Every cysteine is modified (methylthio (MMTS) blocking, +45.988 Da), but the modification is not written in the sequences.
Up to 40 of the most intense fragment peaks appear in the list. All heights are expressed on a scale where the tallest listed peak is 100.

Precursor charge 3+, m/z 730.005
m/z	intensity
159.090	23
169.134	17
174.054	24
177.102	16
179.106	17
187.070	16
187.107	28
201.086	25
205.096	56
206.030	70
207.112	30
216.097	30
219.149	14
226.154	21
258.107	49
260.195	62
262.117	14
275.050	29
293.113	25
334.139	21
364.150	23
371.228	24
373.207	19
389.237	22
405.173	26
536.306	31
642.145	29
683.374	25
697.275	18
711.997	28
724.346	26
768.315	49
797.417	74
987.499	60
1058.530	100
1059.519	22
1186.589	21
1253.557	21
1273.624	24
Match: FGEAYEAFSQAW[+3.9949]NFFELK
Reliability: 0.90
Explained intensity: 68% | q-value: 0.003 | From protein: Assembly chaperone of RPL4 (ACL4, Q03771) | Position in protein: 179-196 | Protein's organism: Saccharomyces cerevisiae | Order taken from the database: F1-G2, Y5-E6, L17-K18
Annotation:
159.090	23	Imm-W
169.134	17	?
174.054	24	?
177.102	16	a2
179.106	17	?
187.070	16	internal GE
187.107	28	?
201.086	25	internal EA
205.096	56	b2
206.030	70	?
207.112	30	?
216.097	30	internal SQ
219.149	14	?
226.154	21	?
258.107	49	internal GEA
260.195	62	y2
262.117	14	internal AW[+3.9949]
275.050	29	?
293.113	25	internal YE
334.139	21	b3
364.150	23	internal EAY
371.228	24	y3-H2O
373.207	19	?
389.237	22	y3
405.173	26	b4
536.306	31	y4
642.145	29	?
683.374	25	y5
697.275	18	b6
711.997	28	?
724.346	26	?
768.315	49	b7
797.417	74	y6
987.499	60	y7
1058.530	100	y8
1059.519	22	?
1186.589	21	y9
1253.557	21	?
1273.624	24	y10

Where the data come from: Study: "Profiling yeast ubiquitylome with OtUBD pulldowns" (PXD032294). The sample was sourced from Saccharomyces cerevisiae. Sample details: material: whole cell lysate, affinity pulldown eluate; medium: YPD; time: mid-exponential phase. Proteins were proteolysed with trypsin. The instrument used was Q Exactive.